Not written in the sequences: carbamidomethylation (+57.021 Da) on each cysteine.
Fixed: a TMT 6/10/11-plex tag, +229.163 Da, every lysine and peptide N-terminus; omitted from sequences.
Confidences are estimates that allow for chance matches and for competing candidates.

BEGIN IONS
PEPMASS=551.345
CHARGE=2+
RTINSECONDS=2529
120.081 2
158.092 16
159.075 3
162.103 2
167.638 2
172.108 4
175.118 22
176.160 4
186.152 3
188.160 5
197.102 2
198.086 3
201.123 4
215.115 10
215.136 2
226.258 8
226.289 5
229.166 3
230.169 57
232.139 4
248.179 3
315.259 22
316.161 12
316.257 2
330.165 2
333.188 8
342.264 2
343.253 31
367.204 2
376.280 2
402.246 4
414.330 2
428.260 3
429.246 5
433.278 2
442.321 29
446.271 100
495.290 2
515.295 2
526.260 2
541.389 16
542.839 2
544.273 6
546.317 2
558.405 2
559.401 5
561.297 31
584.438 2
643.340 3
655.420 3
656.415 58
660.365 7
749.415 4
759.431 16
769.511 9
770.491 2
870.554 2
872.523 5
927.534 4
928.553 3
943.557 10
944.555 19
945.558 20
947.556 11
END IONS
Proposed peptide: IVVN[Deamidated]LTGR
Conf.: very strong, 99%
Modifications: deamidation on N4
Cleavages seen: 7 of 7
Organism: Homo sapiens
Observed mass: 1100.675 Da
Residues the ladder does not order: none
Identified fragments: y1 = 175.118; y2 = 232.139; y3 = 333.188; y4 = 446.271; y5 = 561.297; y6 = 660.365; y7 = 759.431; b1 = 343.253; b2 = 442.321; b3 = 541.389; b4 = 656.415; b6 = 870.554; y1-NH3 = 158.092; y2-NH3 = 215.115; y3-NH3 = 316.161; y4-H2O = 428.260; y4-NH3 = 429.246; y5-NH3 = 544.273; y6-NH3 = 643.340; a1 = 315.259; a2 = 414.330; int TG = 159.075; int LT = 215.136; int N[Deamidated]LT = 330.165; cleaved tag = 230.169

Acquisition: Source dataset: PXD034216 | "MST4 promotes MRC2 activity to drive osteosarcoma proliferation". Source species: Homo sapiens. Sample details: strain: SaOS-2; material: osteosarcoma cells; tmt mix: MST4 overexpression and empty vector control, three replicates each. Digested with trypsin. Instrument: Orbitrap Fusion; fragmentation: HCD.